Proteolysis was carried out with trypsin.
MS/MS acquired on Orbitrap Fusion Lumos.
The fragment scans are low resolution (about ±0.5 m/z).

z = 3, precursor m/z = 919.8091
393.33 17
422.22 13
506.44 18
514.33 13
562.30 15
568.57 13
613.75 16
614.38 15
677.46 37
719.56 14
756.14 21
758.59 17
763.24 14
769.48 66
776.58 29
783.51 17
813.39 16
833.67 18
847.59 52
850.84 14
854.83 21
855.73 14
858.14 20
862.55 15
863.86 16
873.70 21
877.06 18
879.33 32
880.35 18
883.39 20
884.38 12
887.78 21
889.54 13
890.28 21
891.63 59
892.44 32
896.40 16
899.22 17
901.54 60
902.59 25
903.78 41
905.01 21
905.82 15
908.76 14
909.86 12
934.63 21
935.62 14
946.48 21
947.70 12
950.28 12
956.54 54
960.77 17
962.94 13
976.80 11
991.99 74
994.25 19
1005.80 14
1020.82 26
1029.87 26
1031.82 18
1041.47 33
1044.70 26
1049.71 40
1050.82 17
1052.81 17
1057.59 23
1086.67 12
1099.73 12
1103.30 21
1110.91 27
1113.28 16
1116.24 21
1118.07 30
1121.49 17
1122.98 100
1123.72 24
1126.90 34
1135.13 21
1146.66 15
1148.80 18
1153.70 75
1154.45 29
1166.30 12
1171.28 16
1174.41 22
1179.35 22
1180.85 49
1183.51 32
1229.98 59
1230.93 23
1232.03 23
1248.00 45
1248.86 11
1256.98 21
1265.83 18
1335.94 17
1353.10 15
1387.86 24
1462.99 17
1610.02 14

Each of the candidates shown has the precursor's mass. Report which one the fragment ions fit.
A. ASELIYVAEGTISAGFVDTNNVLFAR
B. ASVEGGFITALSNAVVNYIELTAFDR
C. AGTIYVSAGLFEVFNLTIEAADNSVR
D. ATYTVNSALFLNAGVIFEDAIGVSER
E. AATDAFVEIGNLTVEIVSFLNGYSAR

Answer: A
Number of matched b and y ions: 23 for A, 4 for B, 3 for C, 2 for D and 5 for E.

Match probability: 0.99
Identified fragments: y3 at 393.33; y4 at 506.44; b5 at 514.33; b6 at 677.46; y6 at 719.56; y14(2+) at 756.14; b7-H2O at 758.59; b7 at 776.58; y7 at 833.67; b8 at 847.59; y17(2+) at 891.63; b18-H2O(2+) at 903.78; y8 at 934.63; y8 13C at 935.62; y19(2+) at 991.99; y20(2+) at 1041.47; y9 at 1049.71; y9 13C at 1050.82; y21(2+) at 1122.98; b22(2+) at 1126.90; y10 at 1148.80; b23-H2O(2+) at 1174.41; y22(2+) at 1179.35; b23(2+) at 1183.51; b24-H2O(2+) at 1248.00; b24(2+) at 1256.98; b14-H2O at 1387.86; b16 at 1610.02